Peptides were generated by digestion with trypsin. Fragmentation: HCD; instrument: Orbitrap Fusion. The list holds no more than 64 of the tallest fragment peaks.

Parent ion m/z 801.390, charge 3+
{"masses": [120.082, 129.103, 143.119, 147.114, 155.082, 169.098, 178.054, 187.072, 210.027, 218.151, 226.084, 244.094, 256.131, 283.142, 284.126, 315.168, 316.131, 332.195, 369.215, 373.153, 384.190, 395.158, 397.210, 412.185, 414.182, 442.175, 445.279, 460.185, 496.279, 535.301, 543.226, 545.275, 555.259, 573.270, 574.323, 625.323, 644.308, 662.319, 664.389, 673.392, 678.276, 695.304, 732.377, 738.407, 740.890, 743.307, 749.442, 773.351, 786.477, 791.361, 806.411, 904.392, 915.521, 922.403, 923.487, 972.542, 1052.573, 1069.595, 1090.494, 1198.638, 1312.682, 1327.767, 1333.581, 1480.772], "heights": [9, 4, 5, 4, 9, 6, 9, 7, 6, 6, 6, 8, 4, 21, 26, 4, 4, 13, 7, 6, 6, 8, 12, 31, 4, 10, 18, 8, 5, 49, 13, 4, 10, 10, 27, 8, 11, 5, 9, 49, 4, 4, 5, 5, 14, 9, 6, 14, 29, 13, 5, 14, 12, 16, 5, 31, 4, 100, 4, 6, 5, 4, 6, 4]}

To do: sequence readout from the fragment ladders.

Charge 3+ and m/z 801.390 put the neutral mass of the precursor at 2401.148 Da.

The y-ion series, read from the C-terminus, with a start of 19.018 (water plus a proton):
y1 147.114: +128.096 = K
y2 218.151: +71.037 = A
y3 332.195: +114.044 = N
y4 445.279: +113.084 = L/I
y5 574.323: +129.044 = E
y6 673.392: +99.069 = V
y7 786.477: +113.085 = L/I
y8 915.521: +129.044 = E
y9 972.542: +57.021 = G
y10 1069.595: +97.053 = P
y11 1198.638: +129.043 = E
y12 1312.682: +114.044 = N
y14 1480.772: +168.090 = a gap that could be A + P
Interval from the last y ion to the full peptide (MH+): 921.38 = an unresolved gap

With a proton (1.007) as the starting point, the b ladder from the N-terminus reads:
b ion 187.072: +186.065 = a gap that could be W, or A + D, or E + G
b ion 662.319: +475.247 = an unresolved gap
b ion 791.361: +129.042 = E
b ion 922.403: +131.042 = M
b ion 1090.494: +168.091 = a gap that could be A + P
b ion 1333.581: +243.087 = a gap that could be D + Q, or E + N, or G + W

These steps get as far as [gap 186.065][gap 475.247]EM[gap 168.091]NEPGELVELNAK, leaving the gaps open. Read L as L or I.

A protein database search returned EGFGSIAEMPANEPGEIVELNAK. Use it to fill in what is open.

Gap 186.065 -> EG (186.064)
Gap 475.247 -> FGSIA (475.243)
Gap 168.091 -> PA (168.090)
The whole peptide comes to 2401.147 Da, against 2401.148 measured.

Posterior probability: 99%
Annotation: y10+ at 1069.595, y10++ at 535.301, y6+ at 673.392, PANE internal at 412.185, y9+ at 972.542, y7+ at 786.477, y5+ at 574.323, EPG internal at 284.126, PAN internal at 283.142, y4+ at 445.279, b9+ at 922.403, b8-H2O+ at 773.351, y14++ at 740.890, b9-H2O+ at 904.392, b8+ at 791.361, y3+ at 332.195, PGEI internal at 397.210, y8+ at 915.521, b7-H2O+ at 644.308, b6-H2O+ at 573.270, PG internal at 155.082, Imm-F at 120.082, NE internal at 244.094, b5-H2O+ at 460.185, PGEIVE internal at 625.323, b2+ at 187.072, NE-H2O internal at 226.084, y2+ at 218.151, b13+ at 1333.581, b4-H2O+ at 373.153, PA internal at 169.098, y11+ at 1198.638, PGEIV internal at 496.279, y15++ at 806.411, y14-NH3++ at 732.377, y12+ at 1312.682, b7+ at 662.319, y10-NH3+ at 1052.573, MPAN internal at 414.182, y1+ at 147.114, b11+ at 1090.494, y3-NH3+ at 315.168, b3-H2O+ at 316.131, y14+ at 1480.772, y1-H2O+ at 129.103